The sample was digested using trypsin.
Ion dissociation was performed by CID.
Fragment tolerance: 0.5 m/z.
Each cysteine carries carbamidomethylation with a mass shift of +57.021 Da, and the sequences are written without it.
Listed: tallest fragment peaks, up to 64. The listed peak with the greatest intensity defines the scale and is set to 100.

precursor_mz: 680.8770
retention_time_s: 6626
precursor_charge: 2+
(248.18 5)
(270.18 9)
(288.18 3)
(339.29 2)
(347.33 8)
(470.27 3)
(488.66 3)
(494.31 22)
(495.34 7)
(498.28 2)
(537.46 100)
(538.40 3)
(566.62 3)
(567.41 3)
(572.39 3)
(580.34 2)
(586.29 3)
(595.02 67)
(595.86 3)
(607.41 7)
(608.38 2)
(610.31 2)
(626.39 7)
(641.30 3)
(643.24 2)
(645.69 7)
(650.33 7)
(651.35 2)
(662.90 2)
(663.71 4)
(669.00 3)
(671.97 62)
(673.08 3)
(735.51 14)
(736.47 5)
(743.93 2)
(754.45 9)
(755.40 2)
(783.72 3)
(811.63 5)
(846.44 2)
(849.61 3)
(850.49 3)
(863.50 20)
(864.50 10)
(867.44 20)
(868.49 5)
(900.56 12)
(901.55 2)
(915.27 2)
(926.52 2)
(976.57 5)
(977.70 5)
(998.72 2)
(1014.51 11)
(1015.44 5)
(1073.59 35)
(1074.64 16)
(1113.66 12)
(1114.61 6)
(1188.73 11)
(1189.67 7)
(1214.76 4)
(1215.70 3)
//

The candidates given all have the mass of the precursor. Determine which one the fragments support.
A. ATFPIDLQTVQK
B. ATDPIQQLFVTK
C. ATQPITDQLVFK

ATDPIQQLFVTK, labeled B. Tally of matched b and y ions: 4 for A, 21 for B and 5 for C.

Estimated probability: 0.99
Peak assignments:
* 537.46 = y9++
* 595.02 = y10++
* 671.97 = p-H2O++
* 1073.59 = y9
* 494.31 = y4
* 867.44 = b8
* 863.50 = y7
* 1074.64 = y9 isotope
* 735.51 = y6
* 1113.66 = b10
* 1014.51 = b9
* 1188.73 = y10
* 864.50 = y7 isotope
* 754.45 = b7
* 270.18 = b3-H2O
* 347.33 = y3
* 495.34 = y4 isotope
* 607.41 = y5
* 626.39 = b6
* 1189.67 = y10 isotope
* 1114.61 = b10 isotope
* 976.57 = y8
* 1015.44 = b9 isotope
* 248.18 = y2
* 868.49 = b8 isotope
* 1214.76 = b11
* 470.27 = a5
* 850.49 = b8-NH3
* 288.18 = b3
* 1215.70 = b11 isotope
* 498.28 = b5
* 755.40 = b7 isotope
* 846.44 = y7-NH3